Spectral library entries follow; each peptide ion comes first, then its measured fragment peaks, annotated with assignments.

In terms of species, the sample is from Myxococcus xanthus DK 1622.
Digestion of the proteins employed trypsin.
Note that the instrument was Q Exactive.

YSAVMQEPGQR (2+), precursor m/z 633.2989
97.220 ... 5
104.053 ... 11 "imm. M"
129.103 ... 5
136.076 ... 51 "imm. Y"
143.118 ... 7 "int(AV-CO)"
155.082 ... 5 "int(PG)"
158.093 ... 12 "y1-NH3"
159.077 ... 6 "int(SA)"
171.113 ... 12 "int(AV)"
175.119 ... 33 "y1"
187.144 ... 24
215.139 ... 11
223.108 ... 16 "a2"
226.119 ... 28
229.117 ... 8
232.112 ... 11 "int(MQ-CO)"
233.092 ... 40 "b2-H2O"
251.102 ... 12 "b2"
260.106 ... 21 "int(MQ)"
284.124 ... 26 "int(EPG)"
304.129 ... 48 "b3-H2O"
322.139 ... 24 "b3"
328.186 ... 5
329.189 ... 12
375.169 ... 45
393.214 ... 14
399.150 ... 18
416.178 ... 100
440.225 ... 6 "y4-NH3"
457.252 ... 47 "y4"
518.293 ... 18
586.294 ... 17 "y5"
615.319 ... 5
697.323 ... 11 "y6-NH3"
714.352 ... 37 "y6"
845.392 ... 59 "y7"
847.390 ... 10
944.465 ... 22 "y8"
1015.489 ... 12 "y9"
1102.528 ... 5 "y10"
Confidence: 99%

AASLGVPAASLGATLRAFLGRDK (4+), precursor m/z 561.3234
169.097 ... 27 "int(PA)"
173.129 ... 34 "int(SL-CO)"
201.124 ... 20 "int(SL)"
212.103 ... 17 "b3-H2O"
230.114 ... 21 "b3"
240.134 ... 18 "int(PAA)"
258.145 ... 30 "int(SLG)"
297.192 ... 7
309.156 ... 10
325.187 ... 7 "b4-H2O"
327.166 ... 7 "int(PAAS)"
329.219 ... 15
339.202 ... 5 "int(VPAA)"
400.215 ... 5 "b5"
410.240 ... 7
481.277 ... 16 "b6-H2O"
499.289 ... 9 "b6"
539.304 ... 6
575.997 ... 7
579.823 ... 8
582.000 ... 51 "y17(3+)"
588.831 ... 30
624.364 ... 13 "y11(2+)"
644.365 ... 9 "y12-NH3(2+)"
652.876 ... 100 "y12(2+)"
688.887 ... 8
709.418 ... 25 "y13(2+)"
715.396 ... 5
724.407 ... 9 "y22(3+)"
752.933 ... 39 "y14(2+)"
759.923 ... 6
779.941 ... 5 "y15-NH3(2+)"
788.452 ... 50 "y15(2+)"
799.438 ... 8
807.442 ... 5 "b10-H2O"
808.450 ... 16
823.970 ... 41 "y16(2+)"
863.986 ... 10 "y17-NH3(2+)"
872.497 ... 85 "y17(2+)"
950.540 ... 7 "y19(2+)"
Confidence: 99%

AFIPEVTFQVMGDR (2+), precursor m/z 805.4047
120.081 ... 25 "imm. F"
129.103 ... 11
136.076 ... 7
147.113 ... 3
175.119 ... 22 "y1"
191.118 ... 44 "a2"
199.108 ... 23 "int(PE-CO)"
201.124 ... 4 "int(VT)"
207.113 ... 5
213.086 ... 3
215.139 ... 4
217.134 ... 9
219.113 ... 73 "b2"
227.103 ... 60 "int(PE)"
228.134 ... 3 "int(QV)"
235.108 ... 10
244.165 ... 9
245.129 ... 14
263.142 ... 5
326.171 ... 32 "int(PEV)"
332.197 ... 4 "b3"
347.167 ... 9 "y3"
352.191 ... 4
392.196 ... 6
409.210 ... 6
427.219 ... 8 "int(PEVT)"
478.209 ... 11 "y4"
577.277 ... 11 "y5"
630.804 ... 5 "y11-H2O(2+)"
639.812 ... 28 "y11(2+)"
705.334 ... 17 "y6"
829.418 ... 4
852.403 ... 23 "y7"
870.478 ... 21
953.451 ... 48 "y8"
1017.544 ... 7
1052.519 ... 35 "y9"
1181.561 ... 17 "y10"
1261.666 ... 14
1278.616 ... 100 "y11"
Confidence: 99%

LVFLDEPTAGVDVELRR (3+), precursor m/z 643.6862
136.076 ... 24
157.134 ... 65
159.092 ... 14
173.092 ... 12 "int(TA)"
175.119 ... 33 "y1"
185.129 ... 31
185.165 ... 100 "a2"
199.180 ... 10
201.086 ... 9
213.160 ... 65 "b2"
215.139 ... 9
232.141 ... 34
233.165 ... 36 "int(FL-CO)"
261.161 ... 15 "int(FL)"
283.144 ... 32
311.139 ... 34
314.171 ... 12 "int(VDV)"
360.228 ... 14 "b3"
376.187 ... 12 "int(FLD)"
444.304 ... 8 "y3"
512.802 ... 11
577.274 ... 8
598.333 ... 8
606.839 ... 86 "y11(2+)"
662.350 ... 38 "y12-H2O(2+)"
671.360 ... 70 "y12(2+)"
672.412 ... 14 "y5"
692.304 ... 11
728.873 ... 76 "y13(2+)"
736.344 ... 8
777.354 ... 20
785.415 ... 47 "y14(2+)"
791.364 ... 11
858.949 ... 90 "y15(2+)"
876.425 ... 25
908.488 ... 9 "y16(2+)"
927.536 ... 10
928.417 ... 22
929.434 ... 23
975.492 ... 22
Confidence: 99%

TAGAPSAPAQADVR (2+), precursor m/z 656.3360
97.224 ... 7
101.072 ... 6 "imm. Q"
110.071 ... 7
116.071 ... 5
129.102 ... 16
136.076 ... 6
145.097 ... 19 "a2"
147.113 ... 6
157.097 ... 5 "int(PS-CO)"
167.081 ... 6 "int(PS-H2O)"
169.097 ... 4 "int(AP)"
173.093 ... 30 "b2"
175.119 ... 34 "y1"
185.092 ... 7 "int(PS)"
199.107 ... 6
212.102 ... 6 "b3-H2O"
226.119 ... 7 "int(GAP)"
228.134 ... 4
230.114 ... 84 "b3"
238.119 ... 17 "int(APS-H2O)"
243.145 ... 5
256.129 ... 16 "int(APS)"
273.156 ... 22 "a4"
274.187 ... 44 "y2"
283.139 ... 7 "b4-H2O"
301.151 ... 30 "b4"
356.193 ... 20
373.222 ... 30
420.233 ... 7
506.265 ... 41 "y10(2+)"
639.307 ... 28
667.792 ... 5
738.336 ... 5
745.375 ... 6
756.398 ... 72 "y7"
827.434 ... 7 "y8"
914.471 ... 26 "y9"
1011.521 ... 100 "y10"
Confidence: 99%